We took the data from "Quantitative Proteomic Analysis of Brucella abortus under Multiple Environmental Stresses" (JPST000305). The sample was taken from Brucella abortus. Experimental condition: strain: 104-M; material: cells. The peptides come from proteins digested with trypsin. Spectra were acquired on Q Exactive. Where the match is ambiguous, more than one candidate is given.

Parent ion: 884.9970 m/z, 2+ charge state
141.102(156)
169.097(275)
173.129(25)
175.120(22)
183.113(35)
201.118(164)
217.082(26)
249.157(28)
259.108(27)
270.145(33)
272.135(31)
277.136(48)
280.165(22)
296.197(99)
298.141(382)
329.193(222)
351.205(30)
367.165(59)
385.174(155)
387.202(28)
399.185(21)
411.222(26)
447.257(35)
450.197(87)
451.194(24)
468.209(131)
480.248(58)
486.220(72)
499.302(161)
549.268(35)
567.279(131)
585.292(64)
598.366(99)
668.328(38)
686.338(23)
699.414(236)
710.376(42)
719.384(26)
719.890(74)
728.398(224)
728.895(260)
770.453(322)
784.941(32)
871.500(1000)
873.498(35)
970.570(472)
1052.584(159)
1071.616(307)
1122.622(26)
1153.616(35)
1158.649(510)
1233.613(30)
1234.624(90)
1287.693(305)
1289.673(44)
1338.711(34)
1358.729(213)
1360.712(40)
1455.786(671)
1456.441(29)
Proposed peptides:
1. ISIPAESTVTATVGIGPR (confidence 99%)
Modifications: none
Elemental formula: C77H133N21O26
Error: +3.6 ppm
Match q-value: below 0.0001
From protein: Ohr, organic hydroperoxide resistance protein (ohr, Q579A6)
Location: 71-88
Organism: Brucella abortus
Observed mass: 1767.979 Da
Fragment assignments: y1+ = 175.120, y3+ = 329.193, y5+ = 499.302, y6+ = 598.366, y7+ = 699.414, y8+ = 770.453, y9+ = 871.500, y10+ = 970.570, y11+ = 1071.616, y12+ = 1158.649, y13+ = 1287.693, y14+ = 1358.729, y15+ = 1455.786, y15++ = 728.398, y16++ = 784.941, y15-H2O++ = 719.384, y15-NH3++ = 719.890, b2-H2O+ = 183.113, b3-H2O+ = 296.197, b12-H2O+ = 1153.616, a2+ = 173.129, internal-PA-CO = 141.102, internal-PA = 169.097, internal-ES = 217.082, internal-PAE = 298.141, internal-PAES = 385.174, internal-IPAE = 411.222, internal-PAEST = 486.220, internal-PAESTV = 585.292, y15++ M+1 = 728.895